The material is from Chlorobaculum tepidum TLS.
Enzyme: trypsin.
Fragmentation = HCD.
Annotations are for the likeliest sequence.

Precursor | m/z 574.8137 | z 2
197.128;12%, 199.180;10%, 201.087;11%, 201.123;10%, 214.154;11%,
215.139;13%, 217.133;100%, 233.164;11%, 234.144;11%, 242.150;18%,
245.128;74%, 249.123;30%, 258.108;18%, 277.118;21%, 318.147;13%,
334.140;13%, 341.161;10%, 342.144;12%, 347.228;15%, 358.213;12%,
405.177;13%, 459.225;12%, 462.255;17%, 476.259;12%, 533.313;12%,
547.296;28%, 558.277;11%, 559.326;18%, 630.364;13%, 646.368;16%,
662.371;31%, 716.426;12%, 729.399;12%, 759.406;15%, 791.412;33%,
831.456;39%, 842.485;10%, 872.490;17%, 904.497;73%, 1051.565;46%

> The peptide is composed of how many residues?
10 amino acid residues.

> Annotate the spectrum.
234.144 -> y2+ +SK | 347.228 -> y3+ +L | 462.255 -> y4+ +D | 662.371 -> y6+ +SI | 791.412 -> y7+ +E | 904.497 -> y8+ +L | 1051.565 -> y9+ +F | 245.128 -> b2+ +PF | 358.213 -> b3+ +L | 217.133 -> a2+ | 201.123 -> internal SI

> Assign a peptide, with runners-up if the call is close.
#1 PFLESIDLSK	0.99

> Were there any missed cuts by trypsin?
It has none.